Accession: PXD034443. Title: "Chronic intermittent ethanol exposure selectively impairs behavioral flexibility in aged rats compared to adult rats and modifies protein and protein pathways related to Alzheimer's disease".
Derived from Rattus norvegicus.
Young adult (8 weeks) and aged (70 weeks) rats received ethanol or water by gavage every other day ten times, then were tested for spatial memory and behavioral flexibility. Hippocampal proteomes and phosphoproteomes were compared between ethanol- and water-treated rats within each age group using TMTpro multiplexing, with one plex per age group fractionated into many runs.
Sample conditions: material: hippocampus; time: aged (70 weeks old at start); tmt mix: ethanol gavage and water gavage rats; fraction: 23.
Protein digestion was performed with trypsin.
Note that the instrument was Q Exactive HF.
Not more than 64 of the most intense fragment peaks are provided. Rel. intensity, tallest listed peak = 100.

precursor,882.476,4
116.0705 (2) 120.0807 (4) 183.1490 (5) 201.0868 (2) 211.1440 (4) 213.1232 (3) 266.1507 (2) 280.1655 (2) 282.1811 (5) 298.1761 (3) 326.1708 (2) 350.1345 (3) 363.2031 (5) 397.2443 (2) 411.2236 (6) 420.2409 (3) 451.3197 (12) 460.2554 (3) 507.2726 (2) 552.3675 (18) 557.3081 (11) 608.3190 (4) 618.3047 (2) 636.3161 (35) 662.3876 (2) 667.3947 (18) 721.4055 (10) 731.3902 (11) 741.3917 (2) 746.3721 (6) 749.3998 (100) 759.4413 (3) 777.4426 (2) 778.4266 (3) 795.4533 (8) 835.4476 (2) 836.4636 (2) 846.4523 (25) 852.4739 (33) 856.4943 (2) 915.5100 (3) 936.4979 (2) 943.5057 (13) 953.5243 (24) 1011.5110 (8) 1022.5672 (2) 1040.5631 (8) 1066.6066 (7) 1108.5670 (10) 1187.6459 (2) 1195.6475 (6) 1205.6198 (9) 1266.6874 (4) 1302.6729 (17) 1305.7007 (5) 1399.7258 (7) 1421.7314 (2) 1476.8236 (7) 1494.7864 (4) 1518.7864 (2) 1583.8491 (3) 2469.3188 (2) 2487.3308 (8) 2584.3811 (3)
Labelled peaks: 120.0807 [F immonium] | 183.1490 [internal LP-CO] | 201.0868 [internal AE] | 211.1440 [internal LP] | 266.1507 [internal PPA] | 280.1655 [internal PSL-H2O] | 282.1811 [internal PLA] | 298.1761 [internal PSL] | 326.1708 [internal DPL] | 350.1345 [internal SFD] | 363.2031 [internal PPPA] | 397.2443 [internal PSLV] | 411.2236 [internal PLAE] | 420.2409 [b_1] | 451.3197 [y_1] | 460.2554 [internal PPPPA] | 507.2726 [b_2] | 552.3675 [y_2] | 557.3081 [internal PPPPPA] | 608.3190 [a_3] | 618.3047 [b_3-H2O] | 636.3161 [b_3] | 667.3947 [y_3] | 721.4055 [a_4] | 731.3902 [b_4-H2O] | 749.3998 [b_4] | 777.4426 [y_4-H2O] | 778.4266 [y_4-NH3] | 795.4533 [y_4] | 835.4476 [y_5-NH3] | 846.4523 [b_5] | 852.4739 [y_5] | 915.5100 [a_6] | 936.4979 [y_6-NH3] | 943.5057 [b_6] | 953.5243 [y_6] | 1040.5631 [b_7] | 1066.6066 [y_7] | 1195.6475 [y_8] | 1266.6874 [y_9] | 1305.7007 [b_10] | 1476.8236 [y_11] | 2469.3188 [y_21-H2O] | 2487.3308 [y_21] | 2584.3811 [y_22]
Possible sequences:
1) (+304.21)-DSELPPPPPAPSLVSFDPLAELTGQDTK(+304.21), near certain, 99%
Calculated monoisotopic mass: 3525.8740 Da | Share of listed intensity explained: 83% | Bond coverage: 18 of 27 | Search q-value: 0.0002 | Protein match: TNFAIP3-interacting protein 1 (Tnip1, A6HEJ9) | Location: 70-97 | Organism: Rattus norvegicus | Precursor neutral mass: 3525.875 Da | Stretches of unproven order: P8-A10, P11-D17, P18-L19